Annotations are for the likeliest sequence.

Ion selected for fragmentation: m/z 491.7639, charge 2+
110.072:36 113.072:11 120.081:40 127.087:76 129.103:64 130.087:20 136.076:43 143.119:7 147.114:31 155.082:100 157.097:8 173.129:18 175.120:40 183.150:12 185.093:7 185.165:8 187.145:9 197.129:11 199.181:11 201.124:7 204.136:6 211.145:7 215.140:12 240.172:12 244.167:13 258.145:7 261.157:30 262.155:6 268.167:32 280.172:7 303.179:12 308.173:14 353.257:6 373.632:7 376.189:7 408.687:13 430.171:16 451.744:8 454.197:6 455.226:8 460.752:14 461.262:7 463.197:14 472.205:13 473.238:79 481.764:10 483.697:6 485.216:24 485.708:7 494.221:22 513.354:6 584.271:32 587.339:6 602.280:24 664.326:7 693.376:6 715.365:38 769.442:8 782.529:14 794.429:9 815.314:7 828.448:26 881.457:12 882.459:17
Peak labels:
- a2, 127.09
- y1-H2O, 129.10
- y1-NH3, 130.09
- y1, 147.11
- b2, 155.08
- PL-CO internal, 183.15
- y2, 204.14
- PL internal, 211.15
- a3, 240.17
- y3, 261.16
- b3, 268.17
- y5-H2O, 455.23
- y5, 473.24
- y6-H2O, 584.27
- y6, 602.28
- y7, 715.37
- y8, 828.45
What it could be: {"GPLIEPDGGK": "99%"}
Elemental formula: C43H71N11O15; Error: +0.1 ppm; Explained intensity: 50%; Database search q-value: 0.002; Peptide ends: one end was not made by the enzyme

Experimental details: The proteins were cleaved with trypsin. These are HCD spectra.